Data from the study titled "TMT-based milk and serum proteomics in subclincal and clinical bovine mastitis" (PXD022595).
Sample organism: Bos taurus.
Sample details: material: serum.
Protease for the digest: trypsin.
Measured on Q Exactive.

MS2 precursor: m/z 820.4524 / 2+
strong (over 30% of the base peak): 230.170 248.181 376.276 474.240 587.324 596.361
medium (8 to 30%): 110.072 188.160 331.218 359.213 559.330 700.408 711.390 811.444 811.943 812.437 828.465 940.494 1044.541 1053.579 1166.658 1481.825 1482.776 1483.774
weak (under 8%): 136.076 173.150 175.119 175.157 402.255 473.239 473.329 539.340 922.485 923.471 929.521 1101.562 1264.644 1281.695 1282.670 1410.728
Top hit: (+229.16)-EDIIQTDGYK(+229.16) - 0.99
Modifications: a TMT 6/10/11-plex tag on the N-terminus and a TMT 6/10/11-plex tag on K10
Elemental formula: C67[13C]8H120N14[15N]2O24
Calculated mass: 1638.8870 Da
Precursor error: +2.0 ppm
Share of listed intensity explained: 80%
Cleavages seen: 9 of 9
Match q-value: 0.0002
From protein: Hepatitis A virus cellular receptor 1 (MGC137099, Q2KII3)
Position in protein: 59-68
Taxon: Bos taurus
Residues whose order the peaks leave open: none
What each peak is: [(376.276, "y1"), (539.340, "y2"), (596.361, "y3"), (711.390, "y4"), (812.437, "y5"), (940.494, "y6"), (1053.579, "y7"), (1166.658, "y8"), (1281.695, "y9"), (359.213, "b1"), (474.240, "b2"), (587.324, "b3"), (700.408, "b4"), (828.465, "b5"), (929.521, "b6"), (1044.541, "b7"), (1101.562, "b8"), (922.485, "y6-H2O"), (923.471, "y6-NH3"), (331.218, "a1"), (559.330, "a3"), (811.444, "p-H2O^2"), (811.943, "p-NH3^2"), (136.076, "Y immonium"), (230.170, "whole tag")]